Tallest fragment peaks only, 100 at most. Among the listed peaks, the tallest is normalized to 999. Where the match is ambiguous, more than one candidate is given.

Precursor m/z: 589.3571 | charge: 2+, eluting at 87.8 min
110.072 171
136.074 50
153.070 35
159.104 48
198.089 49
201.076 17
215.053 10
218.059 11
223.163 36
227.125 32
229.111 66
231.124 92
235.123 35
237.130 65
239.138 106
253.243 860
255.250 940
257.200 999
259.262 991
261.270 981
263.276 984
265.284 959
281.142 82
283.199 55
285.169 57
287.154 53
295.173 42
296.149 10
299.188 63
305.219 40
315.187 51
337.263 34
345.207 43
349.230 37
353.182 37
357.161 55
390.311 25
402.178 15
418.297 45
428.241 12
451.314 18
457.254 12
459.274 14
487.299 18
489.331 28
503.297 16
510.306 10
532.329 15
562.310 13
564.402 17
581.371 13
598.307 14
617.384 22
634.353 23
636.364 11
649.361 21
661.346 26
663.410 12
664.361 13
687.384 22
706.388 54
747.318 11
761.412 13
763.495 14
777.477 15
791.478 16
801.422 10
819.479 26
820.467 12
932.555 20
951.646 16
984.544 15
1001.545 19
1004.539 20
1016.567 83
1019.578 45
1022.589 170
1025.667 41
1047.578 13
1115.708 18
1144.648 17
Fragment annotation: 418.297: b1+, 489.331: b2+, 649.361: b3+, 706.388: b4+, 819.479: b5+, 932.555: b6+, 390.311: a1+, 791.478: a5+
Rank 1: (+304.21)-LAC(+57.02)GIIAR 0.90
Elemental formula: C45[13C]7H93N13[15N]2O13S | Error: +1.9 ppm | Share of listed intensity explained: 3% | Bond coverage: 6 of 7 | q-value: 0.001

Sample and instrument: Organism(s): Cricetulus griseus. Sample conditions: run type: fraction series; strain: CHO-K1 GS; material: cells; extract: tryptic peptides, high pH reversed-phase fraction; fraction: fraction 4. Proteolysis was carried out with trypsin. MS instrument: timsTOF Pro.